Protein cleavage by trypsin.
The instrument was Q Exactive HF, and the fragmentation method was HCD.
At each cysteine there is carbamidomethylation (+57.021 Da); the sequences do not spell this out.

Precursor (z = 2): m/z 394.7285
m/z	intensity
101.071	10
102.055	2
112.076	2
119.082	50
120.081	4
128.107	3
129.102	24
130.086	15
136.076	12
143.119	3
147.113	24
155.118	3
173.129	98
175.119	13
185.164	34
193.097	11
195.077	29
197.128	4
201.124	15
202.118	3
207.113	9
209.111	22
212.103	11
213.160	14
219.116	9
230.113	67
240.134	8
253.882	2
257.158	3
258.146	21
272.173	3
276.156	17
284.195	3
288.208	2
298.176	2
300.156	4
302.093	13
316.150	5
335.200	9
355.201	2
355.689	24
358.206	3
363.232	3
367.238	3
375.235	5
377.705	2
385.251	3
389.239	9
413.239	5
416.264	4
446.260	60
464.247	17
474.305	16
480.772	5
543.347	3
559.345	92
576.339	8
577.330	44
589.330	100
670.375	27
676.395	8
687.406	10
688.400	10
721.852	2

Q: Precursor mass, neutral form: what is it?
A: The expression (m/z − 1.00728) × 2 evaluates to 787.442 Da.

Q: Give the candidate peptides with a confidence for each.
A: TQIGLEK [almost certain]

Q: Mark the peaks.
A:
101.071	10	imm(Q)
102.055	2	imm(E)
112.076	2	?
119.082	50	?
120.081	4	?
128.107	3	?
129.102	24	y1-18
130.086	15	y1-17
136.076	12	?
143.119	3	?
147.113	24	y1
155.118	3	?
173.129	98	?
175.119	13	?
185.164	34	?
193.097	11	?
195.077	29	?
197.128	4	?
201.124	15	?
202.118	3	a2
207.113	9	?
209.111	22	?
212.103	11	b2-18
213.160	14	?
219.116	9	?
230.113	67	b2
240.134	8	?
253.882	2	?
257.158	3	?
258.146	21	y2-18
272.173	3	?
276.156	17	y2
284.195	3	int IGL
288.208	2	?
298.176	2	?
300.156	4	int GLE
302.093	13	?
316.150	5	?
335.200	9	y6-18(2+)
355.201	2	?
355.689	24	?
358.206	3	?
363.232	3	?
367.238	3	?
375.235	5	?
377.705	2	?
385.251	3	?
389.239	9	y3
413.239	5	int IGLE
416.264	4	?
446.260	60	y4
464.247	17	?
474.305	16	?
480.772	5	?
543.347	3	?
559.345	92	y5
576.339	8	?
577.330	44	?
589.330	100	?
670.375	27	y6-17
676.395	8	?
687.406	10	y6
688.400	10	?
721.852	2	?

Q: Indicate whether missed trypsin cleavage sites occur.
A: None were missed.

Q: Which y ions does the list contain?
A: y1, y2, y3, y4, y5 and y6.

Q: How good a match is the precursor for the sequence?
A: The theoretical m/z is 394.7293, which gives an error of -1.9 ppm.